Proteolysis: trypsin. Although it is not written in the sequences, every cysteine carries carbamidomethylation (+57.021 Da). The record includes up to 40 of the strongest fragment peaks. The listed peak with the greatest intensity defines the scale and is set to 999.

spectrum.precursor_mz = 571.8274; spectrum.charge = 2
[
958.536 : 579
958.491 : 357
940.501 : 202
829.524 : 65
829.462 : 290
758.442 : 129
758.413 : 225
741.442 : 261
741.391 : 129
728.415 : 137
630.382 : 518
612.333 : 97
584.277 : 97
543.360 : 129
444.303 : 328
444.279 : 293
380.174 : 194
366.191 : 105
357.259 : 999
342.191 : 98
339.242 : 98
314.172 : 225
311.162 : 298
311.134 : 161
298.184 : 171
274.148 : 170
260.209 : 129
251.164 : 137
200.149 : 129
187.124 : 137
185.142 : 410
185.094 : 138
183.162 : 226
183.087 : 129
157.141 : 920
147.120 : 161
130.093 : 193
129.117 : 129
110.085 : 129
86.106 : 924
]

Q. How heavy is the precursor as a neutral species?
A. The calculation (m/z − 1.00728) × 2 returns 1141.640 Da.

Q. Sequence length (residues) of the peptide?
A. Its length is 11 residues.

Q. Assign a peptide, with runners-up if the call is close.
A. AIEAQSVSPLK
Posterior probability: 99%

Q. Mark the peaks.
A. y4 = 444.279, y5 = 543.360, y6 = 630.382, y7 = 758.442, y8 = 829.462, y9 = 958.536, b3 = 314.172, y3-H2O = 339.242, y9-H2O = 940.501

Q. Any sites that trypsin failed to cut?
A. It has none.

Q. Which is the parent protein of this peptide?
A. Outer membrane protein (BB432_00130, A0AAX0RKH7, Helicobacter pylori), residues 214 to 224; number of other genes with the same peptide: 27.

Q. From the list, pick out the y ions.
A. y4, y5, y6, y7, y8 and y9.

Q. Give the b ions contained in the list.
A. b3.